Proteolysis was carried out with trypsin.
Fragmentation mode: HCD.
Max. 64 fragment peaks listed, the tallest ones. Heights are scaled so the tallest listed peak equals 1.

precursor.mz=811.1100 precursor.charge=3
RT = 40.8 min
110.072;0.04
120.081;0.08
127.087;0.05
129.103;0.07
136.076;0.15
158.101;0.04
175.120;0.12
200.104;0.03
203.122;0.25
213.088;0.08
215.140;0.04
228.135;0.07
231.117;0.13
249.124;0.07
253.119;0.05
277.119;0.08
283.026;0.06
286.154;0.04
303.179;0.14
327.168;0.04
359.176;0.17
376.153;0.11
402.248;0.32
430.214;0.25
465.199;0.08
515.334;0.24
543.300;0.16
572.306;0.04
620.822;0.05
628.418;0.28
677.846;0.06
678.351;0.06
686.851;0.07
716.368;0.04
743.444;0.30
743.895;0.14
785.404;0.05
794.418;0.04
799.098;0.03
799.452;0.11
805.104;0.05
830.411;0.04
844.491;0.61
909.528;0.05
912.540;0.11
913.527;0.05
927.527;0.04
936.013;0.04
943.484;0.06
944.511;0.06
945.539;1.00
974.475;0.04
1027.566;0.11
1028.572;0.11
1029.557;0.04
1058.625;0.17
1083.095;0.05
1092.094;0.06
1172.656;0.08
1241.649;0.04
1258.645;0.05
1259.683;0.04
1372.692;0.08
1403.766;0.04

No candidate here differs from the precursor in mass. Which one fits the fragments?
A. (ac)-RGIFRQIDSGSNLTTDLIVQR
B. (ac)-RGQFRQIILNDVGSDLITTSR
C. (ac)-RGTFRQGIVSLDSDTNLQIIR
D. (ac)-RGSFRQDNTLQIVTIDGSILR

(ac)-RGIFRQIDSGSNLTTDLIVQR, candidate A. For the b and y ions, the match counts are 13 for A, 1 for B, 1 for C and 1 for D.

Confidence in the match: 98%
Fragment ions:
ion	m/z
y1	175.120
y2	303.179
y3	402.248
y4	515.334
y5	628.418
y6	743.444
y7	844.491
y8	945.539
y9	1058.625
y13	1403.766
b8	1028.572
b13++	743.895
b14++	794.418
y2-NH3	286.154
y8-H2O	927.527
b11-H2O	1241.649
b12-H2O++	678.351
p-H2O+++	805.104
internal LT	215.140
internal NL	228.135
immonium F	120.081